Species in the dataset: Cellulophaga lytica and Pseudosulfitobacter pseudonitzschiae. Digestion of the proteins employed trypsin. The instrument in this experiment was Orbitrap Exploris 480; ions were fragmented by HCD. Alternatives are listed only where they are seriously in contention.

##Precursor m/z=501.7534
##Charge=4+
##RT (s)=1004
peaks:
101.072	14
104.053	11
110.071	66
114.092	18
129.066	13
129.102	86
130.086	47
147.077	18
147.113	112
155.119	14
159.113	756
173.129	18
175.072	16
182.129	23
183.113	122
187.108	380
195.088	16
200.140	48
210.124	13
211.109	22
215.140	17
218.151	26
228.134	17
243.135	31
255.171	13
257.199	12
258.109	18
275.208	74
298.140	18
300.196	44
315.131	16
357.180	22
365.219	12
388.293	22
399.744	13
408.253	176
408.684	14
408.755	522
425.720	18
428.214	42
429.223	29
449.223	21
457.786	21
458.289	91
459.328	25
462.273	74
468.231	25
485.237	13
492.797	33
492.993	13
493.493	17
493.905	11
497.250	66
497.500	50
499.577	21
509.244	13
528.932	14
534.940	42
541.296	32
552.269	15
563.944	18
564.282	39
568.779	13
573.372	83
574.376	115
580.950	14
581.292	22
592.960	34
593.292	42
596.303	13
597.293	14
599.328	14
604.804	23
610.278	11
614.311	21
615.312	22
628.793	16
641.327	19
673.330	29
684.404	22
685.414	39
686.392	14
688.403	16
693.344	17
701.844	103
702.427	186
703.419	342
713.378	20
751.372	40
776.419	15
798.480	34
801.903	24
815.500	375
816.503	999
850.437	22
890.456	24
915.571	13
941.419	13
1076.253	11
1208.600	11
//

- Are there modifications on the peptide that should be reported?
  Modifications to report: none.

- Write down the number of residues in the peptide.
  The peptide is 18 residues long.

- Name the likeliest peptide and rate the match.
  {"QVSSTVGHNLMHNHPFAK": 0.99}

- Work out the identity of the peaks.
  m/z 147.113: y1+
m/z 218.151: y2+
m/z 365.219: y3+
m/z 183.113: y3++
m/z 462.273: y4+
m/z 599.328: y5+
m/z 713.378: y6+
m/z 850.437: y7+
m/z 425.720: y7++
m/z 1208.600: y10+
m/z 604.804: y10++
m/z 673.330: y11++
m/z 449.223: y11+++
m/z 701.844: y12++
m/z 468.231: y12+++
m/z 751.372: y13++
m/z 801.903: y14++
m/z 534.940: y14+++
m/z 563.944: y15+++
m/z 592.960: y16+++
m/z 228.134: b2+
m/z 129.102: y1-H2O+
m/z 130.086: y1-NH3+
m/z 210.124: b2-H2O+
m/z 211.109: b2-NH3+
m/z 298.140: b3-NH3+
m/z 485.237: b5-H2O+
m/z 641.327: b7-H2O+
m/z 568.779: b11-H2O++
m/z 101.072: a1+
m/z 200.140: a2+
m/z 497.250: p-H2O++++
m/z 497.500: p-NH3++++
m/z 104.053: imm(M)
m/z 110.071: imm(H)
m/z 593.292: y16+++ iso1
Probable co-eluting peptide: SVIENALKK/2 at m/z 501.30, with b2+ 187.108, y2+ 275.208, y3+ 388.293, y4+ 459.328, y5+ 573.372, b6+ 614.311, y7+ 815.500